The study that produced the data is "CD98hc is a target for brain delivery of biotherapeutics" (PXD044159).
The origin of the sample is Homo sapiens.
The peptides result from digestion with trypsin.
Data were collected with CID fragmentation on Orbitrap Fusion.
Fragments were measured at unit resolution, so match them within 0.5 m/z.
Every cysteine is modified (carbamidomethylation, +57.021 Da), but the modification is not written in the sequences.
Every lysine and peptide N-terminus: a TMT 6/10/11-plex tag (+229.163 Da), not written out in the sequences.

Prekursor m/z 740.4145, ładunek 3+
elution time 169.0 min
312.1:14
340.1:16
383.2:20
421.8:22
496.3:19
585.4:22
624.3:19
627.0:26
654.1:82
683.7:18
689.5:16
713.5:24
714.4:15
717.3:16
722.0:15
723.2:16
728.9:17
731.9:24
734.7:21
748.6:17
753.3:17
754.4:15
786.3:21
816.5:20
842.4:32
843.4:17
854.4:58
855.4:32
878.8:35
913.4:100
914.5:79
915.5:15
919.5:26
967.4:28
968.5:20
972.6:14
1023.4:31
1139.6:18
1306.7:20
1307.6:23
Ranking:
- EILQEAPELITEQLAHR (very high, 99%)
PTMs: only the fixed ones; Share of listed intensity explained: 66%; Taxon: Homo sapiens; Precursor neutral mass: 2218.222 Da; Order taken from the database: E1-L3, P7-E8
Peak labels:
312.1:14 (y2)
340.1:16 (?)
383.2:20 (y3)
421.8:22 (b5^2+)
496.3:19 (y4)
585.4:22 (b3)
624.3:19 (y5)
627.0:26 (b9^2+)
654.1:82 (y11^2+)
683.7:18 (b10^2+)
689.5:16 (y12^2+)
713.5:24 (b4)
714.4:15 (?)
717.3:16 (?)
722.0:15 (?)
723.2:16 (?)
728.9:17 (?)
731.9:24 (?)
734.7:21 (parent-H2O^3+)
748.6:17 (?)
753.3:17 (y6)
754.4:15 (?)
786.3:21 (?)
816.5:20 (?)
842.4:32 (b5)
843.4:17 (b5 13C)
854.4:58 (y7)
855.4:32 (y7 13C)
878.8:35 (?)
913.4:100 (b6)
914.5:79 (?)
915.5:15 (?)
919.5:26 (b14^2+)
967.4:28 (y8)
968.5:20 (y8 13C)
972.6:14 (?)
1023.4:31 (b16^2+)
1139.6:18 (b8)
1306.7:20 (y11)
1307.6:23 (?)